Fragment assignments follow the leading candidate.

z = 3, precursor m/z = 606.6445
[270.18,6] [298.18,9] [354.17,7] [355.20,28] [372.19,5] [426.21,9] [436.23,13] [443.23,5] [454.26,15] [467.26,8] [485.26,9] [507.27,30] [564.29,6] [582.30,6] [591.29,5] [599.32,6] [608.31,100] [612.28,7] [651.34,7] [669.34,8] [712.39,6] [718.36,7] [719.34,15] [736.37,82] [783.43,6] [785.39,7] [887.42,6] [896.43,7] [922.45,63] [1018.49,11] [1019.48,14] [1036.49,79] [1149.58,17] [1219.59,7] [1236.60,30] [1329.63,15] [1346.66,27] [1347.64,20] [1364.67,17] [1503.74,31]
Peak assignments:
436.23 → y3
507.27 → y4
608.31 → y5
736.37 → y6
922.45 → y7
1036.49 → y8
1149.58 → y9
1236.60 → y10
1364.67 → y11
298.18 → b3
355.20 → b4
454.26 → b5
669.34 → b7
591.29 → y5-NH3
718.36 → y6-H2O
719.34 → y6-NH3
1018.49 → y8-H2O
1019.48 → y8-NH3
1219.59 → y10-NH3
1346.66 → y11-H2O
1347.64 → y11-NH3
1503.74 → y13-NH3
651.34 → b7-H2O
270.18 → a3
372.19 → GVQS internal
Candidate sequences:
1. (ac)-AALGVQSINWQTAFNR: firm, 99%
Molecular formula: C81H124N24O24; Theoretical neutral mass: 1816.9220 Da; Backbone bonds with an ion: 11 of 15; Protein match: Protein-glutamine gamma-glutamyltransferase E (TGM3, Q08188); Measured neutral mass: 1816.912 Da

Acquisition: Biological source: Homo sapiens. Experimental condition: material: esophageal biopsy. Enzymatic digestion was performed using trypsin. Source instrument: timsTOF Pro 2.